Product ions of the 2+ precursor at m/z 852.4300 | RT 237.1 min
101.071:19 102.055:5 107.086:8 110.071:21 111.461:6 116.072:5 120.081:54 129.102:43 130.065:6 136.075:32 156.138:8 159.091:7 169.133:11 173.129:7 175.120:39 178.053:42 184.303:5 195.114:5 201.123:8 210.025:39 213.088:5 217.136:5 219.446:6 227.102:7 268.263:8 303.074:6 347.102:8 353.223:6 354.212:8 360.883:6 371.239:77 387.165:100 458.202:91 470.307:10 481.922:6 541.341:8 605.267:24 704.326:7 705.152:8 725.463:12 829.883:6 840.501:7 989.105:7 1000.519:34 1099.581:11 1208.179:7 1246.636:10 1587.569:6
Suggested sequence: (pyro)-QFQAFVC(cam)DALAVPVR
Estimated probability: 99%
Modifications: cyclisation to pyroglutamate on the N-terminus and carbamidomethylation on C7; Formula: C78H118N20O21S; Precursor mass error: -2.7 ppm; Matched intensity: 60%
Assigned peaks:
m/z 101.07: Q immonium
m/z 120.08: F immonium
m/z 175.12: y1
m/z 347.10: int. C(cam)DA
m/z 354.21: y3-NH3
m/z 371.24: y3
m/z 387.17: b3
m/z 458.20: b4
m/z 470.31: y4
m/z 541.34: y5
m/z 605.27: b5
m/z 704.33: b6
m/z 725.46: y7
m/z 840.50: y8
m/z 1000.52: y9
m/z 1099.58: y10
m/z 1246.64: y11

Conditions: The origin of the sample is Homo sapiens. Experimental condition: material: peripheral blood mononuclear cells; treatment: inflammatory stimulation; extract: cytoplasmic protein fraction; method: Q Exactive, shotgun LC-MS/MS. Peptides were produced with trypsin as the protease. The fragments were produced by HCD.